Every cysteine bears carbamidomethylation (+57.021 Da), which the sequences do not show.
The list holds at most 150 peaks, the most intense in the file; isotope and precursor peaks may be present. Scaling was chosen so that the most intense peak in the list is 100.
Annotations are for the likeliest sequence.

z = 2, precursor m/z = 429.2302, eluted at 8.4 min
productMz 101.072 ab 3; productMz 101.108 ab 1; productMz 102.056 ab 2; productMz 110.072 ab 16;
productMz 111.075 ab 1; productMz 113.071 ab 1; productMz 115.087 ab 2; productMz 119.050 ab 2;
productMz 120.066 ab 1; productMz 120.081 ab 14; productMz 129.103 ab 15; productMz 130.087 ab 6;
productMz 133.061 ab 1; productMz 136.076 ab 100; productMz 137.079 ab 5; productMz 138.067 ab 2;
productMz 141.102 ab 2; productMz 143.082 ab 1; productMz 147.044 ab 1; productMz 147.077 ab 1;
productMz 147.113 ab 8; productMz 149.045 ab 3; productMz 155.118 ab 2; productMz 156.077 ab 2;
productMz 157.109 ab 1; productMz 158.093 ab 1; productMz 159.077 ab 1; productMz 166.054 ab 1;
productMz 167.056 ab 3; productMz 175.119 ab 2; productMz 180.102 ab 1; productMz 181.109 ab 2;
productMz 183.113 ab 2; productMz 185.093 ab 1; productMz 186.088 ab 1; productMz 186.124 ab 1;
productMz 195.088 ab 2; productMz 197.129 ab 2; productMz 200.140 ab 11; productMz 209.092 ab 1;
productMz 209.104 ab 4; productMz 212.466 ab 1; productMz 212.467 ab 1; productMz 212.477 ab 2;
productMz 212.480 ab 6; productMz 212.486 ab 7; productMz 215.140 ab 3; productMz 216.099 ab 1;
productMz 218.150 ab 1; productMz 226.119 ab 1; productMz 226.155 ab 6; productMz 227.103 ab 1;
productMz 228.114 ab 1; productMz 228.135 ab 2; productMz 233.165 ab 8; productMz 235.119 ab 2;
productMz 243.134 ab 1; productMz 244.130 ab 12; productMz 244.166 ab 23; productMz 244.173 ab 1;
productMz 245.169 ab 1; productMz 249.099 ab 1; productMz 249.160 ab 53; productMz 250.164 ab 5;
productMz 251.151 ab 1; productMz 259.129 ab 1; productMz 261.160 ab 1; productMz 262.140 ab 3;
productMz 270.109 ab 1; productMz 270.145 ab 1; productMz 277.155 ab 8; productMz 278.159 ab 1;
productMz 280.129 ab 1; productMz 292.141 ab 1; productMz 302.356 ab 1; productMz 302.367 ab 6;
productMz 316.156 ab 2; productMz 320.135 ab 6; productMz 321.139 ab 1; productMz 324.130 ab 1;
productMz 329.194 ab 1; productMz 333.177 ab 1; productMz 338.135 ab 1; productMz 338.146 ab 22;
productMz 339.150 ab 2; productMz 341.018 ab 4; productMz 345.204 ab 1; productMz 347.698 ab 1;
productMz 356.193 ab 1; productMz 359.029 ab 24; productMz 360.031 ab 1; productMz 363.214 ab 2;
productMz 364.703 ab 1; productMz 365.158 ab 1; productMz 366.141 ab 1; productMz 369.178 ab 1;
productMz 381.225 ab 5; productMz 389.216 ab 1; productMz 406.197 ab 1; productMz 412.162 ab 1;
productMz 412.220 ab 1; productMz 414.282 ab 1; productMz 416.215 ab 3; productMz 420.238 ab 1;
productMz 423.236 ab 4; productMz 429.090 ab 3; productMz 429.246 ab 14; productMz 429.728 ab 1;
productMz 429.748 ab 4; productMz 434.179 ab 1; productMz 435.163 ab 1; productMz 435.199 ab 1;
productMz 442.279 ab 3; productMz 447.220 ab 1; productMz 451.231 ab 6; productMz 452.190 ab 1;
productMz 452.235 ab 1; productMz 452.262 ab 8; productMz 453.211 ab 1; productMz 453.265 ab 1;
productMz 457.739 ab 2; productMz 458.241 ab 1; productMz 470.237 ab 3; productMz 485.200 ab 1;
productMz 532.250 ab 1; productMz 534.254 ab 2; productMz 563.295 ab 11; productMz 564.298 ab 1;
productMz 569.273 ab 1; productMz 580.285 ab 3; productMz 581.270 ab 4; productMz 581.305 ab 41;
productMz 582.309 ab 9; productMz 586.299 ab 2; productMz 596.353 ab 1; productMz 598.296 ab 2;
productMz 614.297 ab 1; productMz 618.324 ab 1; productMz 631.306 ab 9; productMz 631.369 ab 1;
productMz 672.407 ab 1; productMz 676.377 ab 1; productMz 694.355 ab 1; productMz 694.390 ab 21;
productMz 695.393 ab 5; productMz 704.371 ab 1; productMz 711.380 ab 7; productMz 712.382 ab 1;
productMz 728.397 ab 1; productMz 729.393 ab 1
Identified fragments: 147.113 y1 +K, 244.166 y2 +P, 381.225 y3 +H, 452.262 y4 +A, 581.305 y5 +E, 694.390 y6 +L, 347.698 y6^2, 277.155 b2 +YL, 406.197 b3 +E, 614.297 b5 +AH, 129.103 y1-18, 130.087 y1-17, 226.155 y2-18, 363.214 y3-18, 563.295 y5-18, 676.377 y6-18, 249.160 a2, 586.299 a5, 181.109 internal AH-28, 209.104 internal AH, 215.140 internal LE-28, 235.119 internal HP, 243.134 internal LE, 320.135 internal EAH-18, 338.146 internal EAH, 435.199 internal EAHP, 451.231 internal LEAH, 101.108 imm K, 102.056 imm E, 110.072 imm H, 136.076 imm Y, 111.075 imm H M+1, 137.079 imm Y M+1, 245.169 y2 M+1, 250.164 a2 M+1, 278.159 b2 M+1, 321.139 internal EAH-18 M+1, 339.150 internal EAH M+1, 452.235 internal LEAH M+1, 453.265 y4 M+1, 564.298 y5-18 M+1, 582.309 y5 M+1, 695.393 y6 M+1
Match: YLEAHPK 0.99
Modifications: none
Precursor error: +1.8 ppm
Share of listed intensity explained: 63%
Backbone bonds with an ion: 6 of 6
Neutral mass: 856.446 Da
Order not shown by the fragments: none

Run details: The sample derives from Legionella pneumophila. Protease for the digest: trypsin. Instrument = Q Exactive; fragmentation = HCD.